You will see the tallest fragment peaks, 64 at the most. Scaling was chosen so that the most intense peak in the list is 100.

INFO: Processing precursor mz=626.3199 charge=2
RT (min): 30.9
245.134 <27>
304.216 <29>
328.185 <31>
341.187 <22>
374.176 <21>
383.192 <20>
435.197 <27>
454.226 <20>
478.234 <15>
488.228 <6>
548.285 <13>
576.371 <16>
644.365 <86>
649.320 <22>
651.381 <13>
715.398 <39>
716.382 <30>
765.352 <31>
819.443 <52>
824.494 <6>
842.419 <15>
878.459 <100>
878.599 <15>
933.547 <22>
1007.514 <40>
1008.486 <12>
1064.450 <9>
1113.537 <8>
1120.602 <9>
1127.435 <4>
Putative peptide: MLEYAATLDPK (very strong, 99%)
Elemental formula: C56H90N12O18S; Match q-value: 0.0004; Species: Chlamydomonas reinhardtii; Precursor neutral mass: 1250.625 Da; Order taken from the database: A6-D9, P10-K11
Ions assigned: 878.46 -> y8, 644.37 -> y6, 1007.51 -> y9, 715.40 -> y7, 245.13 -> b2, 341.19 -> y3-H2O, 374.18 -> b3, 1008.49 -> b9, 1120.60 -> y10

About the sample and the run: The sample was obtained from Chlamydomonas reinhardtii. The proteins underwent trypsin digestion. Run on Q Exactive.